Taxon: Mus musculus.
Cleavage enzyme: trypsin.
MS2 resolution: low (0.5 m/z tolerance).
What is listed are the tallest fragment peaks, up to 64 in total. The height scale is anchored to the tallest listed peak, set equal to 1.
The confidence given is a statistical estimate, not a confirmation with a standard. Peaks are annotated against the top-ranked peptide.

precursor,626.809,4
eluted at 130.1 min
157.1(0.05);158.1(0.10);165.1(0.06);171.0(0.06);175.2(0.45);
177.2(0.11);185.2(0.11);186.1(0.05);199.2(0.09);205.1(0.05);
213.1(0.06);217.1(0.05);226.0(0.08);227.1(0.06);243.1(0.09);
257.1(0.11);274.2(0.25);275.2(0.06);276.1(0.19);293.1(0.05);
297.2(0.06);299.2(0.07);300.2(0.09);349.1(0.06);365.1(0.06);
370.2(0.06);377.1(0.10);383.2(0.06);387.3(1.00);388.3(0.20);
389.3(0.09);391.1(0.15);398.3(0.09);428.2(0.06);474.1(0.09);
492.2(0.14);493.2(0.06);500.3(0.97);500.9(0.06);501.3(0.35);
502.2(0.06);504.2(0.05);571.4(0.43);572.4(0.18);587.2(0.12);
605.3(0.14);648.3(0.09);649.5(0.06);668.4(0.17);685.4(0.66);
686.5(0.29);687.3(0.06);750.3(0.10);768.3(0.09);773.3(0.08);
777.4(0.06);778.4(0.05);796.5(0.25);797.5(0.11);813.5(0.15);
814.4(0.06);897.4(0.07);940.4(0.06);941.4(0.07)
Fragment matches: 175.2 = y1, 274.2 = y2, 387.3 = y3, 500.3 = y4, 571.4 = y5, 685.4 = y6, 813.5 = y7, 217.1 = b2, 377.1 = b3, 492.2 = b4, 605.3 = b5, 768.3 = b6, 897.4 = b7, 157.1 = y1-H2O, 158.1 = y1-NH3, 257.1 = y2-NH3, 370.2 = y3-NH3, 668.4 = y6-NH3, 796.5 = y7-NH3, 199.2 = b2-H2O, 474.1 = b4-H2O, 587.2 = b5-H2O, 750.3 = b6-H2O, 349.1 = a3, 388.3 = y3 M+1, 493.2 = b4 M+1, 572.4 = y5 M+1, 686.5 = y6 M+1, 797.5 = y7-NH3 M+1, 814.4 = y7 M+1
Putative peptide: TN(+0.98)C(+57.02)DLYEKLGEYGFQNAILVR [confident]
Formula: C111H170N28O36S | Monoisotopic mass: 2503.2053 Da | Share of listed intensity explained: 70% | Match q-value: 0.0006 | Observed mass: 2503.207 Da